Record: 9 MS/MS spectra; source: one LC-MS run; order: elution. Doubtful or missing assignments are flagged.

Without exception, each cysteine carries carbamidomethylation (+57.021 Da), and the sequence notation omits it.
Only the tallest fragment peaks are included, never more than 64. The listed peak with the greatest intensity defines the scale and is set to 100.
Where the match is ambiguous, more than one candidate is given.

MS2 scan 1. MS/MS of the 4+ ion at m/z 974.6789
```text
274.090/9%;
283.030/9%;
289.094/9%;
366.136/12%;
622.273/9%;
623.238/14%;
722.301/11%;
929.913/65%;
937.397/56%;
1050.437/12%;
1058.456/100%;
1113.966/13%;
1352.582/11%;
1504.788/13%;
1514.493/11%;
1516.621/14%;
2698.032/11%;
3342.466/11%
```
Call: ACAQGTFKPLSGEGSCQPCPANSHSNTIGSAVCQCR isolated at M+1
Conf.: 0.60
Other possibilities: none found
Interpreted peaks: 623.238: y4, 722.301: y5, 937.397: y8, 1352.582: y12, 929.913: y17++, 1058.456: y19++, 1113.966: y20-NH3++, 289.094: int CQ

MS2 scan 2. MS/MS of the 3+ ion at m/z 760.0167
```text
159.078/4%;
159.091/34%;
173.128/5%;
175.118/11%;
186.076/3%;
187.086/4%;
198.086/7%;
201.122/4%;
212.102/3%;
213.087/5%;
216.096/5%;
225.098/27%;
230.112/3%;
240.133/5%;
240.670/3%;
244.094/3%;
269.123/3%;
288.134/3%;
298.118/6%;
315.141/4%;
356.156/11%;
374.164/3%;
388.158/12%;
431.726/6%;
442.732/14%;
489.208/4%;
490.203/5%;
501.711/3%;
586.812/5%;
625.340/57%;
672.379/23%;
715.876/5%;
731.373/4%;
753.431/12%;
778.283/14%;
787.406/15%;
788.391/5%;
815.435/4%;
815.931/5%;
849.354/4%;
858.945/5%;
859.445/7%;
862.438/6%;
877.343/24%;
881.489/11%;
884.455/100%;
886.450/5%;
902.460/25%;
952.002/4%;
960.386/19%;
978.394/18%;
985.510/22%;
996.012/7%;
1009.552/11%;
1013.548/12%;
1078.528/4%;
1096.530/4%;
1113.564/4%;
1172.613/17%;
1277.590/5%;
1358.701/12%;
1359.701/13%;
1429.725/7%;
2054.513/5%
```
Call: SHYTCEVTWQTPDGNQVVR isolated at M+1
Conf.: 0.90
Other possibilities: none found
Interpreted peaks: 175.118: y1, 672.379: y6, 787.406: y7, 884.455: y8, 442.732: y8++, 985.510: y9, 1113.564: y10, 225.098: b2, 388.158: b3, 489.208: b4, 778.283: b6, 877.343: b7, 978.394: b8, 1096.530: y10-NH3, 960.386: b8-H2O, 849.354: a7, 173.128: int VT-CO, 201.122: int VT, 212.102: int QT-H2O, 213.087: int PD, 230.112: int QT, 288.134: int TW, 159.091: Imm-W

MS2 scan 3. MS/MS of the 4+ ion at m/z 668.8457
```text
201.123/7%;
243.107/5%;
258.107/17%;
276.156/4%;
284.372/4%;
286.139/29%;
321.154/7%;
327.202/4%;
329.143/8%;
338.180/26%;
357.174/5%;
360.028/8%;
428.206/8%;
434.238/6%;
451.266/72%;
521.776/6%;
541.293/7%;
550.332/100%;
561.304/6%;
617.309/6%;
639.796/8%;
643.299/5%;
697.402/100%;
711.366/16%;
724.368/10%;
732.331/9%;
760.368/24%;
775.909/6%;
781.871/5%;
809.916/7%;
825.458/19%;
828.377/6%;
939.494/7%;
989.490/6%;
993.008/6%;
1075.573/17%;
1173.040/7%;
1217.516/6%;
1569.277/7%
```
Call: AVDAALKKYNSQNQSNNQFVLYR isolated at M+1
Conf.: 0.85
Other possibilities: none found
Interpreted peaks: 338.180: y2, 451.266: y3, 550.332: y4, 697.402: y5, 825.458: y6, 939.494: y7, 286.139: b3, 357.174: b4, 428.206: b5, 541.293: b6, 809.916: b15++, 321.154: y2-NH3, 434.238: y3-NH3, 243.107: int QN, 258.107: int DAA

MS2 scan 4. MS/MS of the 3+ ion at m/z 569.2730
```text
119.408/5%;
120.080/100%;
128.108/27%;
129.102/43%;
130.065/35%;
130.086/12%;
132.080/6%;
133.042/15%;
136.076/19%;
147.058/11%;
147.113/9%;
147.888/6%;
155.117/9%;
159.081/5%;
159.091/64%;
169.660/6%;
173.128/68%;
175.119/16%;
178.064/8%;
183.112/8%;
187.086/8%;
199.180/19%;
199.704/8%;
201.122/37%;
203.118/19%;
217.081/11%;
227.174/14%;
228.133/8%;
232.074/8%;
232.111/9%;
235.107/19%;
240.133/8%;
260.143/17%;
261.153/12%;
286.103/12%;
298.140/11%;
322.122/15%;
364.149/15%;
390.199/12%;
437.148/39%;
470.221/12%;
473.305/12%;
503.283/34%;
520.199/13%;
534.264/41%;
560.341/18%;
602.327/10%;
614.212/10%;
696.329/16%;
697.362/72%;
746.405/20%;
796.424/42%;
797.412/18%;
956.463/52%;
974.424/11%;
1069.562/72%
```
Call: (+43.01)-VTDFMLCVGHLEGGK
Conf.: 0.99
Other possibilities: none found
Interpreted peaks: 147.113: y1, 261.153: y3, 390.199: y4, 503.283: y5, 697.362: y7, 796.424: y8, 956.463: y9, 129.102: y1-H2O, 130.086: y1-NH3, 187.086: y4-NH3++, 470.221: y9-NH3++, 364.149: int TDF, 120.080: Imm-F, 133.042: Imm-C(cam)

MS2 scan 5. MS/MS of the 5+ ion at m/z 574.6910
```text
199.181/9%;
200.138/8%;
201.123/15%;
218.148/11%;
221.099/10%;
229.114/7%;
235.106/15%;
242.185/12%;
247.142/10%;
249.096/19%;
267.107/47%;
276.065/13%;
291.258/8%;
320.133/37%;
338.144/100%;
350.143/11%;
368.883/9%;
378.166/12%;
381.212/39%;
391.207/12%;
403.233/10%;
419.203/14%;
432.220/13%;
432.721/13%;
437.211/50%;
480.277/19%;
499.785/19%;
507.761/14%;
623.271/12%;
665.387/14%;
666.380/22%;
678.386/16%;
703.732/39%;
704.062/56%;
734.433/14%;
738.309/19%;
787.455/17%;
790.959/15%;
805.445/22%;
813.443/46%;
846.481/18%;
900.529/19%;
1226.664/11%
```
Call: EHAVEGDCDFQLLKLDGKFSVVYAK isolated at M+1
Conf.: 0.90
Other possibilities: none found
Interpreted peaks: 218.148: y2, 381.212: y3, 480.277: y4, 666.380: y6, 813.443: y7, 499.785: y9++, 1226.664: y11, 734.433: y13++, 790.959: y14++, 267.107: b2, 338.144: b3, 437.211: b4, 623.271: b6, 738.309: b7, 200.138: y2-H2O, 201.123: y2-NH3, 846.481: y15-NH3++, 249.096: b2-H2O, 320.133: b3-H2O, 419.203: b4-H2O, 235.106: int FS, 242.185: int LK, 276.065: int DC

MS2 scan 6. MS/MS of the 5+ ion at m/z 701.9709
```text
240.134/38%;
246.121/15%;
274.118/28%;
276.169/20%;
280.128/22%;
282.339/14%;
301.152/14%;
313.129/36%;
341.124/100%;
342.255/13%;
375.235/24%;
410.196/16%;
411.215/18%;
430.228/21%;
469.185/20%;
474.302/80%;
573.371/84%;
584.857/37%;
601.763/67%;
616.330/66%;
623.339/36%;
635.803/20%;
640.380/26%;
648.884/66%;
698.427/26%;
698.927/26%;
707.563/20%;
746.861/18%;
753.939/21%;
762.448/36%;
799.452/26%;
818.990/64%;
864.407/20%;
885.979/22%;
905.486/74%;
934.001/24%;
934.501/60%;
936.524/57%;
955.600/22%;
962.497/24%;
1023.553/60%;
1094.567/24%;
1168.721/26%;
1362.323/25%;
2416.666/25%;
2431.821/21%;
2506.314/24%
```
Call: (+43.01)-EKAGFSWIEVTFKNPLVWVHASPEHVVVTR
Conf.: 0.90
Other possibilities: none found
Interpreted peaks: 276.169: y2, 375.235: y3, 474.302: y4, 573.371: y5, 936.524: y8, 1023.553: y9, 616.330: y11++, 301.152: b2, 280.128: b5-NH3++

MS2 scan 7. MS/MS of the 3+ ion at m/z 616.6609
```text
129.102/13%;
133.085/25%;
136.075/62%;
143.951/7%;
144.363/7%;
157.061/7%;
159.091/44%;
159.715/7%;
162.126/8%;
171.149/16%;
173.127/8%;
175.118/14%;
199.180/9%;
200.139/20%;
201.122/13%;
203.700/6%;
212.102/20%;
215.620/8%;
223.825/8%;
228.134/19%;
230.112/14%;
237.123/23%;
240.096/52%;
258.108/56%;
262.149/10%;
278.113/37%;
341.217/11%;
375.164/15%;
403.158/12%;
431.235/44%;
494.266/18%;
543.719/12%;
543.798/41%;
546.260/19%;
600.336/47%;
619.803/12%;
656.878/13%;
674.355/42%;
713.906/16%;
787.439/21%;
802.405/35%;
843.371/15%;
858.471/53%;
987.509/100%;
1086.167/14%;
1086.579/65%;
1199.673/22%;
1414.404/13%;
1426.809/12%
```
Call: (+43.01)-GATYNVIVEALKDQQR
Conf.: 0.99
Other possibilities: none found
Interpreted peaks: 175.118: y1, 431.235: y3, 546.260: y4, 674.355: y5, 787.439: y6, 858.471: y7, 987.509: y8, 494.266: y8++, 1086.579: y9, 543.798: y9++, 1199.673: y10, 600.336: y10++, 278.113: int YN, 136.075: Imm-Y

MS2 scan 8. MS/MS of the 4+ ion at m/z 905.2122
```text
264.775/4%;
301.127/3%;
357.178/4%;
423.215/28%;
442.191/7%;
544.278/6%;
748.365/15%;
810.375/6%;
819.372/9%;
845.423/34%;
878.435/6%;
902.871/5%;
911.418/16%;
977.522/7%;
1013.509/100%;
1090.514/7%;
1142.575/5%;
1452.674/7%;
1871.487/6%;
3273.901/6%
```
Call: AYANDKFTPSEQVEGVVVTLVNLEPAPGFSANPR isolated at M+1
Conf.: 0.60
Other possibilities: none found
Interpreted peaks: 544.278: y5, 748.365: y7, 845.423: y8, 423.215: y8++, 1013.509: y10, 810.375: b7, 911.418: b8, 819.372: b15++, 357.178: int EQV, 442.191: int PSEQ

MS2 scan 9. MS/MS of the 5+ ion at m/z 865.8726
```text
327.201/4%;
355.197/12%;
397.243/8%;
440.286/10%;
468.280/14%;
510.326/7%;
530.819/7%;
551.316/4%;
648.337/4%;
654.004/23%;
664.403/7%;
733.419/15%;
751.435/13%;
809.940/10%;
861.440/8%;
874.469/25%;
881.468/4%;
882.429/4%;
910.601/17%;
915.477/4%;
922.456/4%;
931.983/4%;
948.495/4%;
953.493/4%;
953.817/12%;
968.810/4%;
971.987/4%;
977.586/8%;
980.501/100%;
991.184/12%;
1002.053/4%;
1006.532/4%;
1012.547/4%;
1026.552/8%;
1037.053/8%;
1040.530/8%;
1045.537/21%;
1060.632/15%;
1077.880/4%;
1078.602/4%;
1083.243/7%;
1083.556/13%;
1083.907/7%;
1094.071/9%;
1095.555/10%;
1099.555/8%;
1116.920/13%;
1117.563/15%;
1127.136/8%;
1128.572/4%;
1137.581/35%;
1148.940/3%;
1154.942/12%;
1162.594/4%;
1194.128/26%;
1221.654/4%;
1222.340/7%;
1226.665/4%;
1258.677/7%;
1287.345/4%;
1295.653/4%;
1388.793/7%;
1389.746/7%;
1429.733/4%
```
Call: LPSGLPVSLLTLYLDNNKISNIPDEYFKRFNALQYLR
Conf.: 0.90
Other possibilities: none found
Interpreted peaks: 809.940: y12++, 874.469: y13++, 931.983: y14++, 980.501: y15++, 654.004: y15+++, 1037.053: y16++, 1094.071: y17++, 1137.581: y18++, 1194.128: y19++, 1429.733: y23++, 953.493: y23+++, 991.184: y24+++, 1045.537: y25+++, 1083.243: y26+++, 1116.920: y27+++, 355.197: b4, 468.280: b5, 664.403: b7, 751.435: b8, 977.586: b10, 1127.136: b21++, 971.987: y15-NH3++, 1128.572: y18-H2O++, 733.419: b8-H2O, 1060.632: b11-H2O, 327.201: a4, 440.286: a5, 397.243: int LPVS, 510.326: int PVSLL, 551.316: int PSGLPV

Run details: The sample under study is from Homo sapiens. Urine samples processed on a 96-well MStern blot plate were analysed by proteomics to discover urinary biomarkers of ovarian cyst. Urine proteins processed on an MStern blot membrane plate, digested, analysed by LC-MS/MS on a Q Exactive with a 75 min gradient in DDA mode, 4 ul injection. Conditions of this sample: material: urine; method: MStern blot, Q Exactive, 75 min gradient, DDA. The peptides result from digestion with trypsin. Fragmentation: HCD.